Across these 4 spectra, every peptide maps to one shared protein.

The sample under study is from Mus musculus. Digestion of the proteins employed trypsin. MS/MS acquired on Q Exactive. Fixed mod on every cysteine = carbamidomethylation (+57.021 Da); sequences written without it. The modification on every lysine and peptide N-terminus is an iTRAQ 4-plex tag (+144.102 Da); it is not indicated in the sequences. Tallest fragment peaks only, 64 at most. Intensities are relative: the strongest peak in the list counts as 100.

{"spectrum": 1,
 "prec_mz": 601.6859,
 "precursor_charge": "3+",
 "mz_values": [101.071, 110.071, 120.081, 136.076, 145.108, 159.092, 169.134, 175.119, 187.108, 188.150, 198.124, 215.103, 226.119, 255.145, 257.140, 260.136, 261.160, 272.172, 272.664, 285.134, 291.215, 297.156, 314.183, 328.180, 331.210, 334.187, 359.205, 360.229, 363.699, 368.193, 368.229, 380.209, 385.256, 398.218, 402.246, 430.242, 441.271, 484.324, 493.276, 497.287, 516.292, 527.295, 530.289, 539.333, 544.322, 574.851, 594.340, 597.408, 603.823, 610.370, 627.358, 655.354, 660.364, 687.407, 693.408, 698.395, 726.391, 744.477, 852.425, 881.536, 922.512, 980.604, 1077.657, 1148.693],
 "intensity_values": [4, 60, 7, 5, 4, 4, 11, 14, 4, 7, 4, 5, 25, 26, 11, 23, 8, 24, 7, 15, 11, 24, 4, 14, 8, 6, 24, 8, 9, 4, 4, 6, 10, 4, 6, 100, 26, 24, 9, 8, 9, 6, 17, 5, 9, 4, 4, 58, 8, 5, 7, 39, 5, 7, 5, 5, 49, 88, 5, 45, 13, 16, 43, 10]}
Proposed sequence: DVAPQAPVHFLVIPR (confident)
Annotation:
175.12: y1 +R
272.17: y2 +P
385.26: y3 +I
484.32: y4 +V
597.41: y5 +L
744.48: y6 +F
881.54: y7 +H
441.27: y7²⁺
980.60: y8 +V
1077.66: y9 +P
539.33: y9²⁺
1148.69: y10 +A
574.85: y10²⁺
687.41: y12²⁺ +PQ
260.14: b1 +D
359.21: b2 +V
430.24: b3 +A
527.30: b4 +P
655.35: b5 +Q
726.39: b6 +A
922.51: b8 +PV
530.29: b9²⁺ +H
603.82: b10²⁺ +F
660.36: b11²⁺ +L
255.15: y2-NH3
368.23: y3-NH3
331.21: a2
402.25: a3
627.36: a5
698.40: a6
198.12: PQ-CO internal
226.12: PQ internal
257.14: HF-CO internal
261.16: FL internal
285.13: HF internal
297.16: APQ internal
334.19: PVH internal
360.23: FLV internal
368.19: APQA internal
398.22: HFL internal
493.28: PQAPV internal
497.29: VHFL internal
594.34: PVHFL internal
693.41: PVHFLV internal
101.07: Q immonium
110.07: H immonium
120.08: F immonium
145.11: whole tag

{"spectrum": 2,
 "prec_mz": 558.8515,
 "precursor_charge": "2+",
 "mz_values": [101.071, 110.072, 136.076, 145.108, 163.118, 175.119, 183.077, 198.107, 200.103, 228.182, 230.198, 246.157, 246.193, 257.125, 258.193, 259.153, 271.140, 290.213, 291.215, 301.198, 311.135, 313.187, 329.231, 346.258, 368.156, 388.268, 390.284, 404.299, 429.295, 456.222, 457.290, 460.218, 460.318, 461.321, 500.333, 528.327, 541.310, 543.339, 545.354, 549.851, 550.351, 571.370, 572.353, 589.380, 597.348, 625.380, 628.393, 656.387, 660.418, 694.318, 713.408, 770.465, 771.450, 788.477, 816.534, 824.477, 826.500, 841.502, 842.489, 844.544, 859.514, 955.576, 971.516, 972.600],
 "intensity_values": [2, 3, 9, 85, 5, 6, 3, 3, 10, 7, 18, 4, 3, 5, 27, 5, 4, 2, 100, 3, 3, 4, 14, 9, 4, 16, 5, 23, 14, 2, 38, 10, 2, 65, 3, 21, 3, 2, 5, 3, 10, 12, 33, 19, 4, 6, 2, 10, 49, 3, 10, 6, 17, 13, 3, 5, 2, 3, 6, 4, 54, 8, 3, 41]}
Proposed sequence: IAQAQGLK (confident)
Annotation:
291.22: y1 +K
404.30: y2 +L
461.32: y3 +G
589.38: y4 +Q
660.42: y5 +A
788.48: y6 +Q
859.51: y7 +A
258.19: b1 +I
329.23: b2 +A
457.29: b3 +Q
528.33: b4 +A
656.39: b5 +Q
713.41: b6 +G
571.37: y4-H2O
572.35: y4-NH3
771.45: y6-NH3
842.49: y7-NH3
230.20: a1
429.30: a3
500.33: a4
628.39: a5
549.85: precursor-H2O²⁺
200.10: AQ internal
257.13: AQG internal
271.14: AQA internal
101.07: Q immonium
145.11: whole tag

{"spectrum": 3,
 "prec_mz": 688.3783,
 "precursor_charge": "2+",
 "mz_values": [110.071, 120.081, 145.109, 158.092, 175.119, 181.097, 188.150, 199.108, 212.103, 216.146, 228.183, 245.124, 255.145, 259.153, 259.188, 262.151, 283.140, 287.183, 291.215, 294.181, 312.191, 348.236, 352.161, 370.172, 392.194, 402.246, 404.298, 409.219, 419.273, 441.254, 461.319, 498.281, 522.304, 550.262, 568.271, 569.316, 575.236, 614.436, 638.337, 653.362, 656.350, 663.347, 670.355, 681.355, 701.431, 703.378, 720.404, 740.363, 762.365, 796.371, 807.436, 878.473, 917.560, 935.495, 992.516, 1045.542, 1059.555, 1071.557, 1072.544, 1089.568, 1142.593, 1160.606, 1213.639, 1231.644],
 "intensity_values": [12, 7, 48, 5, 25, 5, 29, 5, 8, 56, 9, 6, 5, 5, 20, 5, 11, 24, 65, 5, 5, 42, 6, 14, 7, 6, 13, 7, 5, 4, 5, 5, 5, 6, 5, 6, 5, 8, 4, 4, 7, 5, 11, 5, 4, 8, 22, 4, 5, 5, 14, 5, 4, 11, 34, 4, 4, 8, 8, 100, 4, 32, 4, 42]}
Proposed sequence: AAPGGASPTIFSR (confident)
Annotation:
175.12: y1 +R
262.15: y2 +S
409.22: y3 +F
522.30: y4 +I
720.40: y6 +PT
807.44: y7 +S
878.47: y8 +A
935.50: y9 +G
992.52: y10 +G
1089.57: y11 +P
1160.61: y12 +A
216.15: b1 +A
287.18: b2 +A
441.25: b4 +PG
498.28: b5 +G
569.32: b6 +A
656.35: b7 +S
158.09: y1-NH3
245.12: y2-NH3
392.19: y3-NH3
703.38: y6-NH3
1071.56: y11-H2O
1072.54: y11-NH3
1142.59: y12-H2O
638.34: b7-H2O
188.15: a1
259.19: a2
181.10: PT-H2O internal
199.11: PT internal
212.10: PGG internal
283.14: APGG internal
294.18: PTI-H2O internal
312.19: PTI internal
370.17: PGGAS internal
120.08: F immonium
145.11: whole tag

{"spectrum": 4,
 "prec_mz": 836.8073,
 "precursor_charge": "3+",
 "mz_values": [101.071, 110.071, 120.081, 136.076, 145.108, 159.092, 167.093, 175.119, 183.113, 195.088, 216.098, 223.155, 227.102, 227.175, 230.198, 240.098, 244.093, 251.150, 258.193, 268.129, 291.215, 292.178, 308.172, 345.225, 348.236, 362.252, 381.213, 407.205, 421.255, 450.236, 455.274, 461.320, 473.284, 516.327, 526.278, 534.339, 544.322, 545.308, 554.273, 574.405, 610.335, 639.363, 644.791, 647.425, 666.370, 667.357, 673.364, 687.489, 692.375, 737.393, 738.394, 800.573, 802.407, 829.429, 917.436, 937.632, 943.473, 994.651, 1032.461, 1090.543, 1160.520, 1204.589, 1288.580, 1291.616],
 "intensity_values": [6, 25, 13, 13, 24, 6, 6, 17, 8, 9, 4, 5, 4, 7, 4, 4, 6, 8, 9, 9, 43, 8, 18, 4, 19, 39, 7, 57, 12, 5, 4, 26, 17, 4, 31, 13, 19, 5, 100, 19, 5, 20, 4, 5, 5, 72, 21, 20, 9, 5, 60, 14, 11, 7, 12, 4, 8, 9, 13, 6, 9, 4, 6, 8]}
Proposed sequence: ISQAEEDDQQLLGHLLLVAK (fairly confident)
Annotation:
291.22: y1 +K
362.25: y2 +A
461.32: y3 +V
574.41: y4 +L
687.49: y5 +L
800.57: y6 +L
937.63: y7 +H
994.65: y8 +G
258.19: b1 +I
345.23: b2 +S
473.28: b3 +Q
544.32: b4 +A
673.36: b5 +E
802.41: b6 +E
917.44: b7 +D
1032.46: b8 +D
1160.52: b9 +Q
1288.58: b10 +Q
455.27: b3-H2O
230.20: a1
516.33: a4
308.17: LGH internal
421.26: LLGH internal
101.07: Q immonium
110.07: H immonium
145.11: whole tag

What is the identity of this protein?
Adenosine 5'-monophosphoramidase HINT2 (Hint2, Q9D0S9).

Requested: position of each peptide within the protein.
AAPGGASPTIFSR (46-58), DVAPQAPVHFLVIPR (80-94), ISQAEEDDQQLLGHLLLVAK (100-119), IAQAQGLK (121-128).

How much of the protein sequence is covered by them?
56 of 163 residues (34%).